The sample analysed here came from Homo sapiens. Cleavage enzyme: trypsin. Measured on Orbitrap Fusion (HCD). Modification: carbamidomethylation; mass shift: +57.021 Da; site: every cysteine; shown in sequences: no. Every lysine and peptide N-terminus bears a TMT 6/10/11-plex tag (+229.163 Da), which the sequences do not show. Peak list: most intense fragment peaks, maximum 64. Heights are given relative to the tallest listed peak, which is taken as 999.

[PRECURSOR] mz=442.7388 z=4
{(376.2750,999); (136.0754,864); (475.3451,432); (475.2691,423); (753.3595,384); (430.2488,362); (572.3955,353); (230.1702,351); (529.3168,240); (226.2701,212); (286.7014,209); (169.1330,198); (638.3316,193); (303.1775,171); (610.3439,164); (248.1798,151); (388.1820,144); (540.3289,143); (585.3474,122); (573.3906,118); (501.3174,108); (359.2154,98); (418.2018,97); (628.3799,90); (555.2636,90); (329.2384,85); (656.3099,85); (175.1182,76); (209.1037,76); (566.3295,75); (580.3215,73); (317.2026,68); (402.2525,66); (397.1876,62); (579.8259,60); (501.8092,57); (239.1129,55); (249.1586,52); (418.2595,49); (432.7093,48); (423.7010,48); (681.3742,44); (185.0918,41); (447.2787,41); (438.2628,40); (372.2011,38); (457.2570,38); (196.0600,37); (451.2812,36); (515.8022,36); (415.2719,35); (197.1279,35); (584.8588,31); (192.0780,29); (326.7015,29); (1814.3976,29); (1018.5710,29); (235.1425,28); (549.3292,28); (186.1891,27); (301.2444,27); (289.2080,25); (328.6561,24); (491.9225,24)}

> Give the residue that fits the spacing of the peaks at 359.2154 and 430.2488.
They sit 71.0334 apart, and that matches alanine (A) (residue mass 71.0371).

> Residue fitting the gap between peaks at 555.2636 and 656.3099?
The residue matching the gap of 101.0463 is threonine (T), residue mass 101.0477.

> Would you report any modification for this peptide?
Negative.

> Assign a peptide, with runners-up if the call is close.
EAVVYLAHTHDGAR [very strong, 99%]

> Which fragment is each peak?
imm(Y)	136.0754
y_1	175.1182
intact tag	230.1702
y_3	303.1775
y_6++	328.6561
b_1	359.2154
y_7-H2O++	388.1820
y_7++	397.1876
a_2	402.2525
y_4	418.2018
y_8-H2O++	423.7010
b_2	430.2488
y_8++	432.7093
a_3	501.3174
b_3	529.3168
y_5	555.2636
b_4	628.3799
y_6	656.3099

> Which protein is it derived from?
Pumilio homolog 3 (PUM3, Q15397), residues 353 to 366.

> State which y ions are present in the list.
y1, y3, y4, y5, y6, y7 and y8.

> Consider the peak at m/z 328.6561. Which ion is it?
The annotation at m/z 328.6561 is y_6++, which stands for the last 6 residues (THDGAR), charge 2+.

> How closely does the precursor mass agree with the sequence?
-0.3 ppm, based on a calculated m/z of 442.7389.